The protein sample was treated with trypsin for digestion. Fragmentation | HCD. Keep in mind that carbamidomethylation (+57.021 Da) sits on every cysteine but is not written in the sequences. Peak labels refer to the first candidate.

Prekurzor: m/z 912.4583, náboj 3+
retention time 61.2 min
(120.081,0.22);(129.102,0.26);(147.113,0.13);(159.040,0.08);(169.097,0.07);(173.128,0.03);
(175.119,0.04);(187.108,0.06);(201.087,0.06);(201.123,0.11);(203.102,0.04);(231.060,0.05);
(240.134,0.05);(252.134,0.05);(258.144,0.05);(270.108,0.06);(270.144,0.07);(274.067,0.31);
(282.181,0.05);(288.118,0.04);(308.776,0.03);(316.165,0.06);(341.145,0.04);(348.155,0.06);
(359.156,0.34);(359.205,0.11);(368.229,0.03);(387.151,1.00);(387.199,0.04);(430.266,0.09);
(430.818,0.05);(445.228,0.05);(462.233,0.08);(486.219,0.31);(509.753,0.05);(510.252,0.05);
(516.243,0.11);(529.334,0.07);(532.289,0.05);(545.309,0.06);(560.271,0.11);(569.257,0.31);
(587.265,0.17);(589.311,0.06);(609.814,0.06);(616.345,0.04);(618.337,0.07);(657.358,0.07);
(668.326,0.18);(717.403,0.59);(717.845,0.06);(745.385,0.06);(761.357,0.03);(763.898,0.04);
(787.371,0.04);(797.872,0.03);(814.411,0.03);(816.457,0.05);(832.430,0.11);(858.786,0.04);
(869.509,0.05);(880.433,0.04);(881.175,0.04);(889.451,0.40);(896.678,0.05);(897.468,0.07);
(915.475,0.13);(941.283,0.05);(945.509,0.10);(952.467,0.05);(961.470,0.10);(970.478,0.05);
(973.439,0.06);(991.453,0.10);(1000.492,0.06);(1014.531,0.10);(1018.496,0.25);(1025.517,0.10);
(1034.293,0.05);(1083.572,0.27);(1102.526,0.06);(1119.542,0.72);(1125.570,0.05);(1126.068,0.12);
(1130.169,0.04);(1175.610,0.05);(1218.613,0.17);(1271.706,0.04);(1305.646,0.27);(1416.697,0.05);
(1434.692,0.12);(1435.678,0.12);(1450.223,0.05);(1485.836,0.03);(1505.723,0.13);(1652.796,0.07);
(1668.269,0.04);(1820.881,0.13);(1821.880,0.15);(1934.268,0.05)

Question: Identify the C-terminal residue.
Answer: Residue: lysine (K).

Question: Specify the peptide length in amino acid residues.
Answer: Its length is 24 residues.

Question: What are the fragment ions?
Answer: 147.113 y1 | 462.233 y3 | 618.337 y4 | 717.403 y5 | 359.205 y5 2+ | 832.430 y6 | 889.451 y7 | 445.228 y7 2+ | 1018.496 y8 | 509.753 y8 2+ | 1119.542 y9 | 560.271 y9 2+ | 1218.613 y10 | 609.814 y10 2+ | 1305.646 y11 | 1434.692 y12 | 717.845 y12 2+ | 1505.723 y13 | 1652.796 y14 | 1820.881 y16 | 961.470 y17 2+ | 1025.517 y18 2+ | 1125.570 y20 2+ | 159.040 b1 | 274.067 b2 | 387.151 b3 | 486.219 b4 | 587.265 b5 | 915.475 b8 | 1083.572 b10 | 952.467 b18 2+ | 129.102 y1-H2O | 258.144 y2-H2O | 814.411 y6-H2O | 1000.492 y8-H2O | 1102.526 y9-NH3 | 569.257 b5-H2O | 668.326 b6-H2O | 897.468 b8-H2O | 359.156 a3 | 169.097 internal-PA | 173.128 internal-VT-CO | 187.108 internal-SV | 201.087 internal-AE | 201.123 internal-VT | 252.134 internal-TPA-H2O | 270.108 internal-AES-H2O | 270.144 internal-TPA | 288.118 internal-AES | 316.165 internal-PAF | 348.155 internal-FAE | 430.266 internal-TVKT | 516.243 internal-PAFAE | 120.081 imm F | 510.252 y8 2+ isotope | 1126.068 y20 2+ isotope | 1821.880 y16 isotope

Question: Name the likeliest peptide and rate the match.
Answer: {"(carb)-DDLVTVKTPAFAESVTEGDVRWEK": "very strong, 99%"}

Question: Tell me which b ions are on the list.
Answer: b1, b2, b3, b4, b5, b8, b10 and b18.

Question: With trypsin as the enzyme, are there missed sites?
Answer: 2 (after K7 and R21).

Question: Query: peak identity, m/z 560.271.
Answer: The peak at m/z 560.271 comes from y9 2+, that is, the last 9 residues (TEGDVRWEK), charge 2+.

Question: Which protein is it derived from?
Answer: Dihydrolipoyllysine-residue succinyltransferase component of 2-oxoglutarate dehydrogenase complex, mitochondrial (DLST, P36957), residues 68 to 91.